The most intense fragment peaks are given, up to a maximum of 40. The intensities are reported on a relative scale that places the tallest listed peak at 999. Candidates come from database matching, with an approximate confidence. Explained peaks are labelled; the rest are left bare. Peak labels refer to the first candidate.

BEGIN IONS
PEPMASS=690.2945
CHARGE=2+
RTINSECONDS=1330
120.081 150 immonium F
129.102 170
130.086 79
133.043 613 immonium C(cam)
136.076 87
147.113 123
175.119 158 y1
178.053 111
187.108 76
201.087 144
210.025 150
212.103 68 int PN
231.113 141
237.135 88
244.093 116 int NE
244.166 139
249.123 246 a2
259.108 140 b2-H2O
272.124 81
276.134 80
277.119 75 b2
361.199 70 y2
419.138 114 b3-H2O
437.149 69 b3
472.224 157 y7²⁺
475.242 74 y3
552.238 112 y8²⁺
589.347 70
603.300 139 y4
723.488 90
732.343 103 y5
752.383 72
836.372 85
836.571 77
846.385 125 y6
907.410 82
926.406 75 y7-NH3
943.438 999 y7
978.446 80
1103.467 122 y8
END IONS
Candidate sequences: {"EFC(+57.02)PNEQNWR": 0.99}
Formula: C59H82N18O19S
Monoisotopic mass: 1378.5724 Da
Bond coverage: 8 of 9
Taxon: Homo sapiens
Precursor neutral mass: 1378.574 Da
Residues the ladder does not order: E1-F2

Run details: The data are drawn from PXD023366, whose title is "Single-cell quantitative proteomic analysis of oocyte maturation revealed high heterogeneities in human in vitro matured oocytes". This sample is of Homo sapiens origin. The sample: material: oocyte (single cell); time: metaphase II; treatment: in vitro maturation. Digested with trypsin. How were the spectra acquired? On Q Exactive HF, using HCD.